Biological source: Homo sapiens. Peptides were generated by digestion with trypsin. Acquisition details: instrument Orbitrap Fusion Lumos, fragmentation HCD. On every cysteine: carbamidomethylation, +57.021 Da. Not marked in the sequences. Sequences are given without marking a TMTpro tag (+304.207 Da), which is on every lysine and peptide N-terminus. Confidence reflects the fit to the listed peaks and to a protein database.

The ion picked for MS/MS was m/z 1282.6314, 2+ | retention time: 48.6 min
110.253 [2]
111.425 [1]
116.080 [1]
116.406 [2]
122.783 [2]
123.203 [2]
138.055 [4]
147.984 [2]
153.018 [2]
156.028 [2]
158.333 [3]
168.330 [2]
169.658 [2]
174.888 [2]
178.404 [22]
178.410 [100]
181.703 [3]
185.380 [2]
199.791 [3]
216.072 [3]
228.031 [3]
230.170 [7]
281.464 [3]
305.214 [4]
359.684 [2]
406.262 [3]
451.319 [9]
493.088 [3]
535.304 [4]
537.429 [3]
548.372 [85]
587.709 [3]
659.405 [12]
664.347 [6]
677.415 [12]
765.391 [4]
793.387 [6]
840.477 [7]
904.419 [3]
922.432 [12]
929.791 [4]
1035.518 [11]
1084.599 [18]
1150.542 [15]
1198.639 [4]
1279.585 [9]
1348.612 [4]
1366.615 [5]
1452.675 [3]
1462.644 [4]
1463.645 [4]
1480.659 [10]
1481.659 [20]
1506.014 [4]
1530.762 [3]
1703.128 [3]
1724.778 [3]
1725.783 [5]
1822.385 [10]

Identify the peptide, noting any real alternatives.
1. TEEEELDESNPFYEPK [99%]

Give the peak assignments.
451.319  y1
548.372  y2
677.415  y3
840.477  y4
1084.599  y6
1198.639  y7
406.262  b1
535.304  b2
664.347  b3
793.387  b4
922.432  b5
1035.518  b6
1150.542  b7
1279.585  b8
1366.615  b9
1480.659  b10
1724.778  b12
659.405  y3-18
904.419  b5-18
1348.612  b9-18
1462.644  b10-18
1463.645  b10-17
765.391  a4
305.214  cleaved tag
1725.783  b12 iso1

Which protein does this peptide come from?
EH domain-binding protein 1 (EHBP1, Q8NDI1), residues 361 to 376.

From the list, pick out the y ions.
y1, y2, y3, y4, y6 and y7.

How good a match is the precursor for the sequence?
Theoretical m/z 1282.6304; mass error +0.8 ppm.